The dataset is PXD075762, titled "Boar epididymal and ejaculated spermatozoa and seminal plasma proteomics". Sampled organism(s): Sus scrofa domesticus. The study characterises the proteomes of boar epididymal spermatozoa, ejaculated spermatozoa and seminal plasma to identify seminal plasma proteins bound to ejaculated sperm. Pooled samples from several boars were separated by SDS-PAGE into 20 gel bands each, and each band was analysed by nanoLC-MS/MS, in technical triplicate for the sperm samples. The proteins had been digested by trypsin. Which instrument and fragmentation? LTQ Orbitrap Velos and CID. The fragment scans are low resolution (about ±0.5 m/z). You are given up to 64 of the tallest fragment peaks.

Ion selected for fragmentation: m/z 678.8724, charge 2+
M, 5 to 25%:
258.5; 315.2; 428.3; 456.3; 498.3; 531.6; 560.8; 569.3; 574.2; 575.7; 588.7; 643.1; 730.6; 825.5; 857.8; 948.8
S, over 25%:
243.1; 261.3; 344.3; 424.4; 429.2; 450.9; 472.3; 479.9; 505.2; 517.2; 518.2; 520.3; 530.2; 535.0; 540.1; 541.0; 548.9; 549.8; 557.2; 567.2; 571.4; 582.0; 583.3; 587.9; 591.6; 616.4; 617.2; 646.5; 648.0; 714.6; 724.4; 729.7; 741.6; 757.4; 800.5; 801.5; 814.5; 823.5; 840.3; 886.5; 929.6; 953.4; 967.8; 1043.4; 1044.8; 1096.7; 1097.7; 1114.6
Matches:
#1 IEANEALVK(+57.02)ALE [70%]
Neutral mass: 1355.730 Da
Labelled peaks: 243.1 (b2), 261.3 (y2), 428.3 (b4), 517.2 (y4), 557.2 (b5), 616.4 (y5), 617.2 (y5 13C), 729.7 (y6), 730.6 (y6 13C), 741.6 (b7), 800.5 (y7), 801.5 (y7 13C), 823.5 (b8-NH3), 840.3 (b8), 929.6 (y8), 1043.4 (y9), 1096.7 (b10), 1097.7 (b10 13C), 1114.6 (y10)